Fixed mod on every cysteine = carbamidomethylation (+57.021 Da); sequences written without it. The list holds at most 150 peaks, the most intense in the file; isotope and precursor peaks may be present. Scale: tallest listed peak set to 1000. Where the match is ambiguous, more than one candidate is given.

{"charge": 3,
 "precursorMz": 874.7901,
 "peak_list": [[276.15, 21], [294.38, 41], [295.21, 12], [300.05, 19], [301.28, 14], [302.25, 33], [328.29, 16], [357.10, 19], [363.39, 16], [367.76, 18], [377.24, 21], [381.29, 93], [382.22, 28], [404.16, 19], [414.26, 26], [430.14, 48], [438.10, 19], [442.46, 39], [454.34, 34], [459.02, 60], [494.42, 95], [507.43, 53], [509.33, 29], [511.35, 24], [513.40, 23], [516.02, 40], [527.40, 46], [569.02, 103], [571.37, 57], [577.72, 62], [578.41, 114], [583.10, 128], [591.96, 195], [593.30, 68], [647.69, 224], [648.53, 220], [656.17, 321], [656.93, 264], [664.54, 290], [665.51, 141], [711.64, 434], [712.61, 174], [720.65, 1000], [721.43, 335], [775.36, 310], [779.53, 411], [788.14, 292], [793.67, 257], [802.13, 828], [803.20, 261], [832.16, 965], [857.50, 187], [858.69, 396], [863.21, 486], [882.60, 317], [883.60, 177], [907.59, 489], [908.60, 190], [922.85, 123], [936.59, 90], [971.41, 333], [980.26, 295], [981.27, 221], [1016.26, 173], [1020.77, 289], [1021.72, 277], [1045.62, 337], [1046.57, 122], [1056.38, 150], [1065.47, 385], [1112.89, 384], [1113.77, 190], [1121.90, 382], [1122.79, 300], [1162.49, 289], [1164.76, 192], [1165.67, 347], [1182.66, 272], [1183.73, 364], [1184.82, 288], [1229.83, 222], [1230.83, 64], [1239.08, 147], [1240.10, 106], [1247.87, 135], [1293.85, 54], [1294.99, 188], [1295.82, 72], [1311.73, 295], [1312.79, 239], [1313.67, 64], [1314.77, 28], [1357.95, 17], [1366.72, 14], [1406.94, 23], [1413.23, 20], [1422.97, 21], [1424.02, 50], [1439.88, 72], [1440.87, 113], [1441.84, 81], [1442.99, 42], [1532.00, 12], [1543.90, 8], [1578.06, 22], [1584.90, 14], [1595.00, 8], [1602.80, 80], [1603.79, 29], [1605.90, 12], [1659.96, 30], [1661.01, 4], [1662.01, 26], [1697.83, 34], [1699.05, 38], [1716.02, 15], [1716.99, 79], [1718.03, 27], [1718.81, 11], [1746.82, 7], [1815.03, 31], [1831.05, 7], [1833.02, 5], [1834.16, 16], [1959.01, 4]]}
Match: EGLPLRSEYHEQYLKDAVLSFK (0.99)
PTMs: none
Molecular formula: C120H184N30O36
Calculated monoisotopic mass: 2621.3490 Da
Error: -0.2 ppm
Share of listed intensity explained: 59%
Bonds covered: 14 of 21
Interpreted peaks: 720.65: b12++, 832.16: y21+++, 802.13: b13++, 907.59: y8, 711.64: b12-H2O++, 779.53: y7, 858.69: b14++, 1065.47: b18++, 1121.90: b19++, 1183.73: y10, 1045.62: b9, 656.17: b11++ or y11++, 882.60: b8, 775.36: y19+++, 980.26: b16++, 1311.73: b11 or y11, 664.54: y6, 1020.77: y9, 1162.49: y19++, 1184.82: y10 13C, 1182.66: b10, 1229.83: b21-H2O++, 591.96: b10++, 1164.76: b10-H2O, 908.60: y8 13C, 883.60: b8 13C, 1239.08: b21++ or y21-NH3++, 665.51: y6 13C, 922.85: b15++, 1046.57: b9 13C, 1440.87: y12, 494.42: y4, 381.29: y3, 1441.84: y12 13C, 1602.80: b13, 1439.88: b12, 294.38: y2, 454.34: y8++, 1697.83: b14-H2O, 1603.79: b13 13C, 382.22: y3 13C, 1578.06: y13, 377.24: b7++, 1716.02: b14, 1959.01: b16

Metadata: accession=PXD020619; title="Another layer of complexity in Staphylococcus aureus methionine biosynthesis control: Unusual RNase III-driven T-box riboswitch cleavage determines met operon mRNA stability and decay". The sample was taken from Staphylococcus aureus subsp. aureus str. Newman. Recorded for this sample: strain: Newman; material: cells; medium: chemically defined medium without methionine; treatment: methionine addition after methionine deprivation; dose: 10 mM methionine. Proteins were subjected to digestion with trypsin. Fragments were measured at unit resolution, so match them within 0.5 m/z.